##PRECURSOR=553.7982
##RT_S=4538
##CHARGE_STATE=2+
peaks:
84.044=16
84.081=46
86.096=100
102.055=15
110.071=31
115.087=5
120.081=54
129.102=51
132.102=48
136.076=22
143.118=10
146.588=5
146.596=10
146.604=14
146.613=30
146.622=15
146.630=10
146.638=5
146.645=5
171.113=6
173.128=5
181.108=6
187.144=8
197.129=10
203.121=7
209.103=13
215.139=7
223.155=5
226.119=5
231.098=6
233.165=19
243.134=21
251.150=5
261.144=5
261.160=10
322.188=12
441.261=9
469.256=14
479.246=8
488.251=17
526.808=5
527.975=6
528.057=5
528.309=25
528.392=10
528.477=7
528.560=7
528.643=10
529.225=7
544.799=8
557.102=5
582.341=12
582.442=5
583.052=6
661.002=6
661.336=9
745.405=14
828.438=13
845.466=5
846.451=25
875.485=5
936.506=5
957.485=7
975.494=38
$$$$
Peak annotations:
* 132.102 = y1
* 261.144 = y2
* 261.160 = b2
* 469.256 = b4
* 582.341 = b5
* 745.405 = b6
* 846.451 = b7
* 975.494 = b8
* 488.251 = b8++
* 243.134 = y2-H2O
* 828.438 = b7-H2O
* 957.485 = b8-H2O
* 479.246 = b8-H2O++
* 233.165 = a2
* 441.261 = a4
* 181.108 = internal AH-CO
* 209.103 = internal AH
* 223.155 = internal HI-CO
* 231.098 = internal TE
* 251.150 = internal HI
* 322.188 = internal LAH
* 84.044 = Imm-E-H2O
* 86.096 = Imm-L/I
* 102.055 = Imm-E
* 110.071 = Imm-H
* 120.081 = Imm-F
* 136.076 = Imm-Y
Top candidate: FLAHIYTEL
Posterior probability: 0.99
Modified residues: none
Monoisotopic mass: 1105.5808 Da
Precursor error: +0.9 ppm
Bonds covered: 6 of 8
Neutral mass: 1105.582 Da
Order not fixed by the main ion series: F1-L2, A3-H4

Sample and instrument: Origin (species): Homo sapiens. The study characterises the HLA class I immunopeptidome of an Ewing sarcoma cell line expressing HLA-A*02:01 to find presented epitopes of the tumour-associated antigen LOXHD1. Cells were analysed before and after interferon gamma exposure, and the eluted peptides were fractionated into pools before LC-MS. Recorded for this sample: run type: fraction series; strain: SK-N-MC expressing HLA-A*02:01; material: cells; health: Ewing sarcoma; treatment: interferon gamma; dose: 100 IU/mL; time: 24 h; extract: HLA class I peptides (bb7.2 immunoprecipitation); fraction: 6. Undigested sample; no protease applied. Spectra were recorded on Orbitrap Fusion using HCD fragmentation.